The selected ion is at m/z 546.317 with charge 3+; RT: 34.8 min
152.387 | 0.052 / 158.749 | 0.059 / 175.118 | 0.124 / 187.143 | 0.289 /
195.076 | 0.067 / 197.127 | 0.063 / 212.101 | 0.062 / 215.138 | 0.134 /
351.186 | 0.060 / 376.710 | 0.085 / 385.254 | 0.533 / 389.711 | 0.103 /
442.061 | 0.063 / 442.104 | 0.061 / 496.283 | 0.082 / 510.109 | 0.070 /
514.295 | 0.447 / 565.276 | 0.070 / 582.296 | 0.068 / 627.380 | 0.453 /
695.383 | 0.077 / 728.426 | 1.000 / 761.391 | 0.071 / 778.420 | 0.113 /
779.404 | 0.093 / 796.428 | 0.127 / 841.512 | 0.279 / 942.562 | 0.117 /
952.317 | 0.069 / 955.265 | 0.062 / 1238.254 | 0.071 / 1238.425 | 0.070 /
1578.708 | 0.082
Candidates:
#1 NPNKQLTITIEPIR - 99%
Elemental formula: C72H125N21O22
Matched intensity: 83%
Bonds covered: 9 of 13
Protein match: succinate dehydrogenase (sdhB, I7G4J1)
Residues: 108-121
Organism: Mycolicibacterium smegmatis
Neutral mass: 1635.929 Da
Identified fragments: 175.118: y1 | 187.143: internal LT-CO | 195.076: b2-NH3 | 197.127: internal LT-H2O | 212.101: b2 | 215.138: internal LT | 385.254: y3 | 389.711: b7-H2O^2+ | 496.283: y4-H2O | 514.295: y4 | 565.276: b5-NH3 | 582.296: b5 | 627.380: y5 | 695.383: b6 | 728.426: y6 | 778.420: b7-H2O | 779.404: b7-NH3 | 796.428: b7 | 841.512: y7 | 942.562: y8

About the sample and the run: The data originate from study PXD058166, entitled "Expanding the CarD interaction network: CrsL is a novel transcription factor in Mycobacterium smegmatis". Sample from Mycolicibacterium smegmatis. Conditions of this sample: material: cells; genotype: wild type (untagged); time: stationary phase (24 h); medium: Middlebrook 7H9 with 0.2% glycerol and 0.05% Tween 80; extract: anti-FLAG immunoprecipitation eluate. Protease for the digest: trypsin. The mass spectrometer used was Orbitrap Fusion Lumos, with HCD as the fragmentation method.